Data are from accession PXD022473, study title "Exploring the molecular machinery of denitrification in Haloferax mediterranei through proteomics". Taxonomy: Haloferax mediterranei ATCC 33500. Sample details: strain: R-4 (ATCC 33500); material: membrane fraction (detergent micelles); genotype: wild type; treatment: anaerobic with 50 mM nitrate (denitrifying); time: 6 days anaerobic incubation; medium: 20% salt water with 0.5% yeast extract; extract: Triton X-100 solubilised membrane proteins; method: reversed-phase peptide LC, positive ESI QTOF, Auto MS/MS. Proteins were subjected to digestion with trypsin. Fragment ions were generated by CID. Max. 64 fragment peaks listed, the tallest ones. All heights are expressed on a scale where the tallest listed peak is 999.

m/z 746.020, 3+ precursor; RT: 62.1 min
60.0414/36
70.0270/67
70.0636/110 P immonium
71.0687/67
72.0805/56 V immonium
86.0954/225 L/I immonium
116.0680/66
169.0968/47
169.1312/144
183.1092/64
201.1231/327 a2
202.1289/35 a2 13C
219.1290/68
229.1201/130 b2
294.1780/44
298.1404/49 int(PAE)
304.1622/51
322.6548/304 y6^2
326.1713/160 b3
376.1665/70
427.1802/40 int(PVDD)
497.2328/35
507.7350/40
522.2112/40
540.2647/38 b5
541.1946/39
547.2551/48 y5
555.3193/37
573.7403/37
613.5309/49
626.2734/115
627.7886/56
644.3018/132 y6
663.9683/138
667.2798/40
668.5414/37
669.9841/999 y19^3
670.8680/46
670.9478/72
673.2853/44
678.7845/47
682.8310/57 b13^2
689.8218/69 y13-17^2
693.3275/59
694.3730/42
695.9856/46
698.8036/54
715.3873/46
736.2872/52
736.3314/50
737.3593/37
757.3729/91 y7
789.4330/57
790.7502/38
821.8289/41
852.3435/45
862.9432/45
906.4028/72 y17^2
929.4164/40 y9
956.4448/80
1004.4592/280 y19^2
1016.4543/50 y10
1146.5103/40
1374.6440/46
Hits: {"DIPVDDSVHLESGDIPAEGDR": "99%"}
Chemical formula: C93H146N26O38
Monoisotopic mass: 2235.0291 Da
Intensity explained: 58%
Backbone bonds with an ion: 10 of 20
From protein: Glutamate--tRNA ligase (gltX, I3R853)
Species: Haloferax mediterranei
Precursor neutral mass: 2235.038 Da
Order not shown by the fragments: D1-I2, D6-E11, A17-R21